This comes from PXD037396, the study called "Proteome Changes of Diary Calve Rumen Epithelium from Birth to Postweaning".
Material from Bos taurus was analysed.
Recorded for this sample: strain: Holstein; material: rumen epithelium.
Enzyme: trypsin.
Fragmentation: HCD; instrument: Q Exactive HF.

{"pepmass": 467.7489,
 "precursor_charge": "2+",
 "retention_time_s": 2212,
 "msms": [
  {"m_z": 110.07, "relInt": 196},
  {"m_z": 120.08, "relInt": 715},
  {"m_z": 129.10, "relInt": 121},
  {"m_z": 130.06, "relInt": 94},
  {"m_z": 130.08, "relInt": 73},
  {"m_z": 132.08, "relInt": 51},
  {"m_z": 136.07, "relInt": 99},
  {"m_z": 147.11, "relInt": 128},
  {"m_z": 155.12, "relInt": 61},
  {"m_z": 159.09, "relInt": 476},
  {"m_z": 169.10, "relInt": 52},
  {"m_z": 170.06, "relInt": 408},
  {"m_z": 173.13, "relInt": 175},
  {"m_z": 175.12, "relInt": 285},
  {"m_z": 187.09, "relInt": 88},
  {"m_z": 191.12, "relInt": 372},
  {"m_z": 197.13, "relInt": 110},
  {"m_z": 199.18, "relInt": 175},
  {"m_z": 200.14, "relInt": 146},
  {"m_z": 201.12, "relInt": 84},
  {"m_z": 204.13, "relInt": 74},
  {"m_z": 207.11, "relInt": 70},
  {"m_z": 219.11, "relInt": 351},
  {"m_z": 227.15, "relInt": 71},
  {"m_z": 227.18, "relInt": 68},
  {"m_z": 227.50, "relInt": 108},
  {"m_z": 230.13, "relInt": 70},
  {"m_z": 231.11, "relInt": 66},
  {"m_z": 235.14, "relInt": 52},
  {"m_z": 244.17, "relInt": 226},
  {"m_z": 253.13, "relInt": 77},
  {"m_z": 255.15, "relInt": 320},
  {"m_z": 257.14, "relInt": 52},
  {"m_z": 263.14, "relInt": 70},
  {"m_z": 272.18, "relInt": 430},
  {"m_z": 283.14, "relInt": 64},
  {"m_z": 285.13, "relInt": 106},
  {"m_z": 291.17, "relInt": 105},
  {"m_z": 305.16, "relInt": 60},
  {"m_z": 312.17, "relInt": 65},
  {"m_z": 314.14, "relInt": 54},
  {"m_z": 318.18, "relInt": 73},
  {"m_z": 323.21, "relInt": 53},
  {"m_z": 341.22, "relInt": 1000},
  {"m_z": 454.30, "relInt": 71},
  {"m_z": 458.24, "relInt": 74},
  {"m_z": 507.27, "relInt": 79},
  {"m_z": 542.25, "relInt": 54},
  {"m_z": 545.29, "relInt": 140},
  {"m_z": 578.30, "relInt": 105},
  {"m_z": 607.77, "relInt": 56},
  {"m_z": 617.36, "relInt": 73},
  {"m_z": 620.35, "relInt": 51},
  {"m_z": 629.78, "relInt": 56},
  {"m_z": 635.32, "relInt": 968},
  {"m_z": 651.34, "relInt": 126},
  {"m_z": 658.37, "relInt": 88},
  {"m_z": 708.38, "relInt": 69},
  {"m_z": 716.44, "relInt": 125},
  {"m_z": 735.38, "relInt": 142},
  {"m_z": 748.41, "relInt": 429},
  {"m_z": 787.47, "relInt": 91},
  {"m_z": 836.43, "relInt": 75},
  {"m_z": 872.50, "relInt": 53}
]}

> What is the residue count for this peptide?
Number of residues: 8.

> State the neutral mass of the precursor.
933.483 Da, calculated as (m/z − 1.00728) × 2.

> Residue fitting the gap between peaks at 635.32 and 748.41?
The gap equals 113.09 and corresponds to leucine or isoleucine (L/I), which has a residue mass of 113.08.

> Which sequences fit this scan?
WLGANAFR
Assignment confidence: near certain, 99%
Could also be: none

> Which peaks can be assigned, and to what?
120.08 (immonium F), 159.09 (immonium W), 175.12 (y1), 272.18 (a2), 305.16 (y2-NH3), 314.14 (int GANA), 507.27 (y4), 578.30 (y5), 635.32 (y6), 748.41 (y7)
Looks chimeric with: FAVYLPPK, charge 2, m/z 467.77; its peaks: 147.11 (y1), 219.11 (b2), 244.17 (y2), 318.18 (b3), 341.22 (y3), 454.30 (y4), 716.44 (y6), 787.47 (y7)